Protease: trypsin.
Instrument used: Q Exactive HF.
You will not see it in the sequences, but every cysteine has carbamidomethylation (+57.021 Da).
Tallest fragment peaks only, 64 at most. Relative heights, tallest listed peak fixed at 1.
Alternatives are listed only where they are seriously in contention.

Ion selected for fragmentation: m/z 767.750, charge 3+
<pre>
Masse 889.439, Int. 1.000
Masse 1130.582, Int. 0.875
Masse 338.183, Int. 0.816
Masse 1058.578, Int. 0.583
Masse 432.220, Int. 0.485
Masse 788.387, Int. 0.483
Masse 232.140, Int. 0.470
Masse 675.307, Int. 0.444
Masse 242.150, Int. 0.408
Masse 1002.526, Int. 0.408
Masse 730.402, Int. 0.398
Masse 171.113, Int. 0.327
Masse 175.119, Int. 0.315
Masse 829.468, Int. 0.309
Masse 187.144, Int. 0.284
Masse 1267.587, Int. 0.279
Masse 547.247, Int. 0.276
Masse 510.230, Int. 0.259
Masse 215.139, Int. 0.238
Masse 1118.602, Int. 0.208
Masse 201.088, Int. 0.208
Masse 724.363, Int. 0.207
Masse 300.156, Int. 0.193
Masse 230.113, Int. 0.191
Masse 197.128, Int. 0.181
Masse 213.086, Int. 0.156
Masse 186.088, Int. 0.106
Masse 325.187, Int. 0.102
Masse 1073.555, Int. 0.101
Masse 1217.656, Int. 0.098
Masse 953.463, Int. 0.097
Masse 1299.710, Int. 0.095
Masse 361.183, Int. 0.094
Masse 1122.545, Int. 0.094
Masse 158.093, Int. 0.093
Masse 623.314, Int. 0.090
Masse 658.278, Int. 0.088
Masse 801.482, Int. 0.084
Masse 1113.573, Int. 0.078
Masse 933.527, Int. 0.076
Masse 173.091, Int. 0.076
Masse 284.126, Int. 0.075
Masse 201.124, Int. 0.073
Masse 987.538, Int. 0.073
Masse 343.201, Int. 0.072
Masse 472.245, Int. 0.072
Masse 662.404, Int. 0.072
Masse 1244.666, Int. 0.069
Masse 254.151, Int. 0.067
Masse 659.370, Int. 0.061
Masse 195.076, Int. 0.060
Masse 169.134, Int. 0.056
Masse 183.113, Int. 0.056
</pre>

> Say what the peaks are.
889.439: y8
1130.582: y11
1058.578: b12
432.220: y4
788.387: y7
232.140: y2
675.307: y6
242.150: int(LQ)
1002.526: y9
730.402: b8
171.113: int(VA)
175.119: y1
829.468: b9
187.144: int(LT-CO)
547.247: y5
215.139: int(LT)
201.088: int(AE)
230.113: int(TGA)
197.128: int(LT-H2O)
186.088: int(GAG)
325.187: int(TLQ-H2O)
1073.555: y10
1299.710: b15
361.183: y3
158.093: y1-NH3
658.278: y6-NH3
173.091: int(AE-CO)
201.124: int(VT)
987.538: b11
343.201: int(TLQ)
659.370: b7
183.113: int(VT-H2O)

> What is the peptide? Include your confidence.
FRGAGVAAVTGALGALTLQDAEGR
Reliability: 0.99

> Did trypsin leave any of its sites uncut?
The sequence shows 1: after R2.

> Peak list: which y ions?
y1, y2, y3, y4, y5, y6, y7, y8, y9, y10 and y11.